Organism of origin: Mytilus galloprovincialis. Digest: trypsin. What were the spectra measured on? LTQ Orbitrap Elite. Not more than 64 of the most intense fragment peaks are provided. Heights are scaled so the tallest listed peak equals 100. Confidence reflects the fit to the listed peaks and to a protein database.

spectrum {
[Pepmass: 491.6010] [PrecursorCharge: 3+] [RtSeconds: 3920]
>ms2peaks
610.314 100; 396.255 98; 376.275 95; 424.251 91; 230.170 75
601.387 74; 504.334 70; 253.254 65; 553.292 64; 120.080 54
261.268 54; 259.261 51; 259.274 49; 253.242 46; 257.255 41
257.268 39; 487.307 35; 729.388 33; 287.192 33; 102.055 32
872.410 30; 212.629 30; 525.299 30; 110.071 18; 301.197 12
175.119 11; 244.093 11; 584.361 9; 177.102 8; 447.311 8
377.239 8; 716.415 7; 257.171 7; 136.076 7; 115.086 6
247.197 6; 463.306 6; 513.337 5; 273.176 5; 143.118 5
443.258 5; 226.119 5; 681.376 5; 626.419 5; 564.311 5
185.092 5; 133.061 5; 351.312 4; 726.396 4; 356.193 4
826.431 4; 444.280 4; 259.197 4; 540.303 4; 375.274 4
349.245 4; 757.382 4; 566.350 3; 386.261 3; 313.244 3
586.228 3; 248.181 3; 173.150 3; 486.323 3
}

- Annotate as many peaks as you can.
    376.275 y1
  504.334 y2
  601.387 y3
  301.197 y3++
  716.415 y4
  287.192 b1
  424.251 b2
  212.629 b2++
  553.292 b3
  610.314 b4
  757.382 b5
  872.410 b6
  486.323 y2-H2O
  487.307 y2-NH3
  584.361 y3-NH3
  259.197 a1
  396.255 a2
  525.299 a3
  729.388 a5
  226.119 internal-PQ
  102.055 E immonium
  110.071 H immonium
  120.080 F immonium
  230.170 intact tag

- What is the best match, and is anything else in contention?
  [TMT6plex]-GHEGFDPQK[TMT6plex]
Probability: 0.99

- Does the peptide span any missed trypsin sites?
  None were missed.

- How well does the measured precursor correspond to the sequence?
  Calculation gives m/z 491.6015, hence an error of -0.9 ppm.

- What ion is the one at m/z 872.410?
  What appears at m/z 872.410 is b6, namely the first 6 residues (GHEGFD), charge 1+.